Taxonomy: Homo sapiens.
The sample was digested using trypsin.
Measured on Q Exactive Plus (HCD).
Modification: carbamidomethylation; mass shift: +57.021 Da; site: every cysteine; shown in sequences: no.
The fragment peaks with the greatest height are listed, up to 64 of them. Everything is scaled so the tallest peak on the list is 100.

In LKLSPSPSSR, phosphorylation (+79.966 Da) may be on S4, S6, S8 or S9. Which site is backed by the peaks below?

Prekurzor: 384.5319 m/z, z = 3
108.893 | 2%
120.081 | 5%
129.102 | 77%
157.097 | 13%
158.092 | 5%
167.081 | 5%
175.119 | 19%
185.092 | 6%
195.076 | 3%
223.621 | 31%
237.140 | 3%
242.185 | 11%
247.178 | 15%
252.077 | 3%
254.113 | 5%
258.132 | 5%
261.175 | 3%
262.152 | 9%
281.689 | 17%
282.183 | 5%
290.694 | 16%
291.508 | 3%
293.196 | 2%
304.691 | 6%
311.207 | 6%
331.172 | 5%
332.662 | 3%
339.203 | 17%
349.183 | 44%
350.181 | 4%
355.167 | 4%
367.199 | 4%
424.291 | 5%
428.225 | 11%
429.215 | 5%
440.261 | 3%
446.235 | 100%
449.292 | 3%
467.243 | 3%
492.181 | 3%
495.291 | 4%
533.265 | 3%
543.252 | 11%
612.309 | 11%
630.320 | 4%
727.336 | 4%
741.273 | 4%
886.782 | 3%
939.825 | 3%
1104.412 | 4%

Site assignment: S4 (LKLS[+79.9663]PSPSSR). On the basis of y5 at 533.265 and y6 at 630.320, the site that fits is S4, not S6. y4 2+ at 223.621, y3 at 349.183 and y4 at 446.235 can be matched with the modification on S4, but not with it on S8. It is S4, and not S9, that fits y4 2+ at 223.621, y3 at 349.183 and y4 at 446.235.

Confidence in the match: confident
Fragment assignments: y1 = 175.119 | y2 = 262.152 | y3 = 349.183 | y4 = 446.235 | y4 2+ = 223.621 | y5 = 533.265 | y6 = 630.320 | b2 = 242.185 | y1-NH3 = 158.092 | y3-H2O = 331.172 | y4-H2O = 428.225 | y5-H2O 2+ = 258.132 | y6-H2O = 612.309 | b4-H3PO4 = 424.291 | b5-H3PO4 2+ = 261.175 | b6-H3PO4 2+ = 304.691 | internal-PS-CO = 157.097 | internal-PS-H2O = 167.081 | internal-PS = 185.092